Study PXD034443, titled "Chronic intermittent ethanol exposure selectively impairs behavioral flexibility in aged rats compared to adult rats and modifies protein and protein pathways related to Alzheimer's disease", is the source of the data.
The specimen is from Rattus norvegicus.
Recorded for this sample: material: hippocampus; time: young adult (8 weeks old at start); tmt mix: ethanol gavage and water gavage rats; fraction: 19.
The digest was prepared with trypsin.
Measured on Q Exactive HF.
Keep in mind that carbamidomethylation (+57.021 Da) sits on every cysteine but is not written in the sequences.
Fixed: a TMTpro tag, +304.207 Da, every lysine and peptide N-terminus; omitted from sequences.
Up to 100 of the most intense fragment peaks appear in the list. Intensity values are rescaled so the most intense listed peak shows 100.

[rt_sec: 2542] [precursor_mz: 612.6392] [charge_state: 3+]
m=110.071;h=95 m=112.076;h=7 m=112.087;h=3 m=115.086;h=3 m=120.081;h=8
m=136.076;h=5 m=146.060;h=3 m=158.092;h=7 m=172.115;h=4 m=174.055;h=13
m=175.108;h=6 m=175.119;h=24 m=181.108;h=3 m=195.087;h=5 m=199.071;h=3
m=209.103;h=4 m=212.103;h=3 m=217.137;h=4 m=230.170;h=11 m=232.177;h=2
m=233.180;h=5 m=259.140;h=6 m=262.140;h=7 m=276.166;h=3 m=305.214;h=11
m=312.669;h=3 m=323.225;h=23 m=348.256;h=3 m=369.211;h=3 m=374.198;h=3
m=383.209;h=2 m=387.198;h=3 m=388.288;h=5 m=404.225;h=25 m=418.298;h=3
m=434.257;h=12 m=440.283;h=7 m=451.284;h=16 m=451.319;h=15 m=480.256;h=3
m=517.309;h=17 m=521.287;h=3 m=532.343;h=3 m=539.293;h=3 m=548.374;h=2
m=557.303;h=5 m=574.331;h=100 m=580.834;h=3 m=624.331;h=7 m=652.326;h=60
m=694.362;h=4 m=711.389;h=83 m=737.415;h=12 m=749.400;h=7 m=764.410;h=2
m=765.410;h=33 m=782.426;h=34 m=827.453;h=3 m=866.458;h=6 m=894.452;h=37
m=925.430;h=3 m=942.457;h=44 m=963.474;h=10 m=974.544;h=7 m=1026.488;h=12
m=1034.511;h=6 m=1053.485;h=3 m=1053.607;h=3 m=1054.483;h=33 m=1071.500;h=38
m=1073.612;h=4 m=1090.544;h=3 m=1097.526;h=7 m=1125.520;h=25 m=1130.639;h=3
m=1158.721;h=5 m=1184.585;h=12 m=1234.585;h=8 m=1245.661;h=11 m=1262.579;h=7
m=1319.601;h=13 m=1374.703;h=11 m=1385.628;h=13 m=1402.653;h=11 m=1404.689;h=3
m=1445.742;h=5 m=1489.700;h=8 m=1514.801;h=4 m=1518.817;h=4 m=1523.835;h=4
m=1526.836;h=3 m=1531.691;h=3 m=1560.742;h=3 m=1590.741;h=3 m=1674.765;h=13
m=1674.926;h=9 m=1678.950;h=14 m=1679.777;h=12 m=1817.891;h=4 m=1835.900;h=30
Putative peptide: EW(diox)IECAHGIGATR
Posterior probability: 90%
Modifications: dioxidation on W2
Calculated monoisotopic mass: 1834.8957 Da
Intensity explained: 72%
Stretches of unproven order: none
Identified fragments:
* 175.119 = y1
* 276.166 = y2
* 404.225 = y4
* 517.309 = y5
* 574.331 = y6
* 711.389 = y7
* 782.426 = y8
* 942.457 = y9
* 1071.500 = y10
* 1184.585 = y11
* 1402.653 = y12
* 434.257 = b1
* 652.326 = b2
* 765.410 = b3
* 894.452 = b4
* 1054.483 = b5
* 1125.520 = b6
* 1262.579 = b7
* 1319.601 = b8
* 1489.700 = b10
* 1560.742 = b11
* 158.092 = y1-NH3
* 259.140 = y2-NH3
* 387.198 = y4-NH3
* 557.303 = y6-NH3
* 694.362 = y7-NH3
* 764.410 = y8-H2O
* 925.430 = y9-NH3
* 1053.485 = y10-H2O
* 1385.628 = y12-NH3
* 624.331 = a2
* 737.415 = a3
* 866.458 = a4
* 1026.488 = a5
* 1097.526 = a6
* 1234.585 = a7
* 1835.900 = p
* 181.108 = int AH-CO
* 195.087 = int HG
* 209.103 = int AH
* 110.071 = immonium H
* 112.087 = immonium R-NH3
* 305.214 = intact tag